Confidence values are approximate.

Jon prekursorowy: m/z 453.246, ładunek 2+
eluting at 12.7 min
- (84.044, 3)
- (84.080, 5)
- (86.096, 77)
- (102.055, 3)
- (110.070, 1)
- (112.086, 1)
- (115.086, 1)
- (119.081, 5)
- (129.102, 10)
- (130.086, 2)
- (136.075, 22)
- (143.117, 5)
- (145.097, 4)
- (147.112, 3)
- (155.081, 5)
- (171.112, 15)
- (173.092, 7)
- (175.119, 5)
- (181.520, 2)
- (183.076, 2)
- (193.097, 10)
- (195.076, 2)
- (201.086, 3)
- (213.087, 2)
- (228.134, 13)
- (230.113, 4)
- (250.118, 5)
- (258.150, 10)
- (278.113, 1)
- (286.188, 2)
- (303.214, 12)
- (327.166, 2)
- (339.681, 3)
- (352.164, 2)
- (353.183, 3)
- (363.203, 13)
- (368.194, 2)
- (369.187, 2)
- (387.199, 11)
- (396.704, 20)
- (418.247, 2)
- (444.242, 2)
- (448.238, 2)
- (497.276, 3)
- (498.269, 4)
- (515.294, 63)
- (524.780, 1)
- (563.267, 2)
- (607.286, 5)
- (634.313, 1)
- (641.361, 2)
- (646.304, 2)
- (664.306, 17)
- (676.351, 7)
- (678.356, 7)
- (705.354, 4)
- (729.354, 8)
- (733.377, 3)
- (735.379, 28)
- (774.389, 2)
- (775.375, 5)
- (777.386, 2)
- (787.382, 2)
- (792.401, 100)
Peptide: IGGYPDRK (prob. 99%)
PTMs: none | Monoisotopic mass: 904.4767 Da | Matched intensity: 73% | Bond coverage: 6 of 7 | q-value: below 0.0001 | Protein's organism: Toxoplasma gondii | Neutral mass: 904.477 Da | Order taken from the database: P5-D6
Marked peaks:
792.401 y7
86.096 Imm-L/I
515.294 y4
735.379 y6
136.075 Imm-Y
396.704 y7++
171.112 b2
228.134 b3
303.214 y2
258.150 y4++
129.102 y1-H2O
678.356 y5
84.080 Imm-K-NH3
143.117 a2
775.375 y7-NH3
498.269 y4-NH3
339.681 y5++
147.112 y1
774.389 y7-H2O
213.087 int PD
369.187 int PDR
286.188 y2-NH3
130.086 y1-NH3
368.194 y6++
444.242 p-H2O++
278.113 int GGY
112.086 Imm-R-NH3

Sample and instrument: The sample originates from Toxoplasma gondii ME49. Conditions of this sample: strain: ME49; extract: in-gel tryptic digest. Digestion protease: trypsin. The measurements were made on Orbitrap Eclipse.